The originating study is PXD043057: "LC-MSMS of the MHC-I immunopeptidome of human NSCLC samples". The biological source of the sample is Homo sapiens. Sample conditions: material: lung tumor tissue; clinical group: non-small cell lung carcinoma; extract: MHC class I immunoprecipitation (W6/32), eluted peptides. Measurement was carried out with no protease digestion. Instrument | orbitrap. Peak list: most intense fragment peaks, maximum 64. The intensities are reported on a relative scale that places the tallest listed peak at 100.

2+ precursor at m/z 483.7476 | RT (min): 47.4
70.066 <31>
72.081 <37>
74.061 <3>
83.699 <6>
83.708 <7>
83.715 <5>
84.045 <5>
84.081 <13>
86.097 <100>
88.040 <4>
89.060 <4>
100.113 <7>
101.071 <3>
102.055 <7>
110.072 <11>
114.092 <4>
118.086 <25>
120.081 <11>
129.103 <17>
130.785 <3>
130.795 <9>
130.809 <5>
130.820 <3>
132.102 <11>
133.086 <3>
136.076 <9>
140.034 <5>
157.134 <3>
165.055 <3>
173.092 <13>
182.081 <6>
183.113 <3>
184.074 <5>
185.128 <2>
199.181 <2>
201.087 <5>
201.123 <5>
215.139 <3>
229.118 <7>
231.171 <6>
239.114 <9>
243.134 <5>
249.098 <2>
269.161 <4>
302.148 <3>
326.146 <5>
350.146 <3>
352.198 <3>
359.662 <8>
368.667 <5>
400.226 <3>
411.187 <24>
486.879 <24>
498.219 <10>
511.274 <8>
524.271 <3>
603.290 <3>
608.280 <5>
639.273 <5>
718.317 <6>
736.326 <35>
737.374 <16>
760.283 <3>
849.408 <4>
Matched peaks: immonium L/I at 86.097, immonium V at 72.081, b7 at 736.326, immonium P at 70.066, y1 at 118.086, internal-PPTD at 411.187, immonium H at 110.072, b2 at 239.114, b7-H2O++ at 359.662, internal-DL at 229.118, y2 at 231.171, b7-H2O at 718.317, internal-DL-CO at 201.123, b3 at 326.146, b7++ at 368.667, immonium D at 88.040, b8 at 849.408, b6-H2O++ at 302.148, internal-PPTDL at 524.271, a1 at 74.061, b6-H2O at 603.290
Possible identities:
#1 THSPPTDLV (confidence 95%)
Formula: C42H67N11O15
Theoretical neutral mass: 965.4818 Da
Error: -1.2 ppm
Intensity explained: 55%
Bond coverage: 4 of 8
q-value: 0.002
Protein: Prelamin-A/C (LMNA, P02545)